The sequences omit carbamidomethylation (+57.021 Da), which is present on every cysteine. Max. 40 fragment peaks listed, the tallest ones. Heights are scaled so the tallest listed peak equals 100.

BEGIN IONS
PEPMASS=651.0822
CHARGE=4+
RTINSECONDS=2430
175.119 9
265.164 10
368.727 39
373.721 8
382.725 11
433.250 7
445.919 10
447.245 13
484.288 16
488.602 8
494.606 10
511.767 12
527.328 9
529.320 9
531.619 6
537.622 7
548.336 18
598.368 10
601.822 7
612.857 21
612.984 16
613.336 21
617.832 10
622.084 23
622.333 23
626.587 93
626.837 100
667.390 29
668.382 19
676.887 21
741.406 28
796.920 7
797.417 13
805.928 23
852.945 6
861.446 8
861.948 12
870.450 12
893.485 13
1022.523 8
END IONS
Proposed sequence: RILGSAS(+79.97)PEEEQEKPILDRPTR, confident, 99%
Chemical formula: C107H182N33O40P
Calculated mass: 2600.2959 Da
Intensity explained: 74%
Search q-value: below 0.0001
From protein: SUZ RNA-binding domain-containing (Szrd1, Q6NXN1)
Position in protein: 101-122
Organism: Mus musculus
Measured neutral mass: 2600.300 Da
Stretches of unproven order: R1-S5, P15-D18, R19-T21
Ion assignments: 175.119: y_1, 265.164: y_4++, 382.725: b_8-H3PO4++, 447.245: b_9-H3PO4++, 484.288: y_8++, 494.606: y_12+++, 511.767: b_10-H3PO4++, 527.328: b_5, 529.320: y_4, 537.622: y_13+++, 548.336: y_9++, 598.368: b_6, 612.857: y_10++, 612.984: y_15+++, 626.587: precursor-H3PO4++++, 626.837: precursor-H3PO4++++ isotope, 667.390: b_7-H3PO4, 676.887: y_11++, 741.406: y_12++, 796.920: y_13-H2O++, 797.417: y_13-NH3++, 805.928: y_13++, 861.446: y_14-H2O++, 861.948: y_14-H2O++ isotope, 870.450: y_14++, 893.485: b_9-H3PO4, 1022.523: b_10-H3PO4

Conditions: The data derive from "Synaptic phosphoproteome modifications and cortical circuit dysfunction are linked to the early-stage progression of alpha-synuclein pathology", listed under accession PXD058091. The material is from Mus musculus. Recorded for this sample: strain: C57; material: sensorimotor cortex homogenate; treatment: alpha-synuclein preformed fibrils; time: 3 months post-injection; extract: phosphopeptide enrichment (PolyMAC). The protease used was trypsin. Run on Orbitrap Fusion Lumos, fragmented with HCD.